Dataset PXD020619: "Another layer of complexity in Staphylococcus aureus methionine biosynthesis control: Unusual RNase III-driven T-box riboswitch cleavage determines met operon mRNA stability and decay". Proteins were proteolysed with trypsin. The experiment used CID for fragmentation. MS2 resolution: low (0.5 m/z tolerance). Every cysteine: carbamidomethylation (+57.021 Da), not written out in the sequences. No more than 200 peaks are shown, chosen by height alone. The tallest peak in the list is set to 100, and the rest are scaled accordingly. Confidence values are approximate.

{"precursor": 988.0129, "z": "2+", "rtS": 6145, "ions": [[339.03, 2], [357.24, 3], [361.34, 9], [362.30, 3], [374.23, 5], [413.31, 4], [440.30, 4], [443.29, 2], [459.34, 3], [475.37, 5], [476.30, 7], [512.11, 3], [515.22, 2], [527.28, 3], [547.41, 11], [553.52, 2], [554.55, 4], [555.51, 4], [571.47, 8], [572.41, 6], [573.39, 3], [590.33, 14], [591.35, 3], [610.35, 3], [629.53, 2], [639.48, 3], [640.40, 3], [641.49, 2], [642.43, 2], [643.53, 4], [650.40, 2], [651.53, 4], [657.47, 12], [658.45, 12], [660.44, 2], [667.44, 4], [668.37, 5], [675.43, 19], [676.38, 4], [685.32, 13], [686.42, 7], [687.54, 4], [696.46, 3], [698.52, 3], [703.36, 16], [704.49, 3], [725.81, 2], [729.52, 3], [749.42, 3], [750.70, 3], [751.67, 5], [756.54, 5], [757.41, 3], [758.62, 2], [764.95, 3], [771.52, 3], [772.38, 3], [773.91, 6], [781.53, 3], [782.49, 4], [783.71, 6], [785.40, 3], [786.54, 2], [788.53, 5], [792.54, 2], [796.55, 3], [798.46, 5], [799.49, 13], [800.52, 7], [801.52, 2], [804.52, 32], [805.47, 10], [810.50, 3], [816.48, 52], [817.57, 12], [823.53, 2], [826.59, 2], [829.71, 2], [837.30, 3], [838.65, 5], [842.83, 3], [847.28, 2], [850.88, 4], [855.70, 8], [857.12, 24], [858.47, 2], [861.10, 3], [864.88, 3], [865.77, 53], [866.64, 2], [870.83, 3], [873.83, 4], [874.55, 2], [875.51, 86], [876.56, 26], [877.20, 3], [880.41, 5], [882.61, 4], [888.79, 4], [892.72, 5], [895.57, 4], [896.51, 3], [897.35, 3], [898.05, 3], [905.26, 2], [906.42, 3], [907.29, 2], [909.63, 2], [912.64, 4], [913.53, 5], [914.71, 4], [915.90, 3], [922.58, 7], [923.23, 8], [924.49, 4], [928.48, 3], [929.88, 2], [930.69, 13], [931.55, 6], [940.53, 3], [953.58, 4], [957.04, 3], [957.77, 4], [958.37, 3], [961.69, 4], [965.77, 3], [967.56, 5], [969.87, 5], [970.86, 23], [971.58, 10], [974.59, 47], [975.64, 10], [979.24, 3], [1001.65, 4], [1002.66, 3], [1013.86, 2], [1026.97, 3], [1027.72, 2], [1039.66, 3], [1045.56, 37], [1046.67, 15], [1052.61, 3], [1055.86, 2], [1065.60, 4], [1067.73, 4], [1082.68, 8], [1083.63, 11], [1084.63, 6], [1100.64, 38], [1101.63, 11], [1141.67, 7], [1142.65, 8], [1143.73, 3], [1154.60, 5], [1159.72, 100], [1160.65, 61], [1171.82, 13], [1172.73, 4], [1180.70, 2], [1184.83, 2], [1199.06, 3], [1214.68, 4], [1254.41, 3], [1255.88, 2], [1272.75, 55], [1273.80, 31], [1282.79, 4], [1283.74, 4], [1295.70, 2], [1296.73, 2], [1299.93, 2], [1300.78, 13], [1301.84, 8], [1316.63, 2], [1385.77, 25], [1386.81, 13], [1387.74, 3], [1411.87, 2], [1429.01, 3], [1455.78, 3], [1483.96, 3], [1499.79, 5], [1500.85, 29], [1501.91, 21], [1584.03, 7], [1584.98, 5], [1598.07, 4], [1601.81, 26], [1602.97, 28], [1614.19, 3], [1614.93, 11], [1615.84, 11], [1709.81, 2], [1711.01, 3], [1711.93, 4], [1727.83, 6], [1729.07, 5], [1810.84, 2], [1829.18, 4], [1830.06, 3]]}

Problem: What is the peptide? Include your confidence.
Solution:
1. MNKTDLINAVAEQADLTK 99%

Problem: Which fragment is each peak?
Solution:
357.24  b3-NH3+
361.34  y3+
374.23  b3+
459.34  y4-NH3+
475.37  b4+
476.30  y4+
547.41  y5+
571.47  y11-H2O++
590.33  b5+
591.35  b5+ iso1
657.47  y6-H2O+
675.43  y6+
676.38  y6+ iso1
685.32  b6-H2O+
703.36  b6+
704.49  b6+ iso1
788.53  a7+
798.46  b7-H2O+
799.49  b7-NH3+
800.52  b7-NH3+ iso1
804.52  y7+
805.47  y7+ iso1
816.48  b7+
817.57  b7+ iso1
858.47  y8-NH3+
865.77  y16++
875.51  y8+
876.56  y8+ iso1
913.53  b8-NH3+
930.69  b8+
931.55  b8+ iso1
974.59  y9+
975.64  y9+ iso1
1001.65  b9+
1002.66  b9+ iso1
1045.56  y10+
1046.67  y10+ iso1
1082.68  b10-H2O+
1083.63  b10-NH3+
1084.63  b10-NH3+ iso1
1100.64  b10+
1101.63  b10+ iso1
1141.67  y11-H2O+
1142.65  y11-NH3+
1143.73  y11-NH3+ iso1
1154.60  b11-NH3+
1159.72  y11+
1160.65  y11+ iso1
1171.82  b11+
1172.73  b11+ iso1
1272.75  y12+
1273.80  y12+ iso1
1282.79  b12-H2O+
1300.78  b12+
1301.84  b12+ iso1
1385.77  y13+
1386.81  y13+ iso1
1499.79  b14+
1500.85  y14+
1501.91  y14+ iso1
1601.81  y15+
1602.97  y15+ iso1
1614.93  b15+
1615.84  b15+ iso1
1711.93  y16-H2O+
1727.83  b16+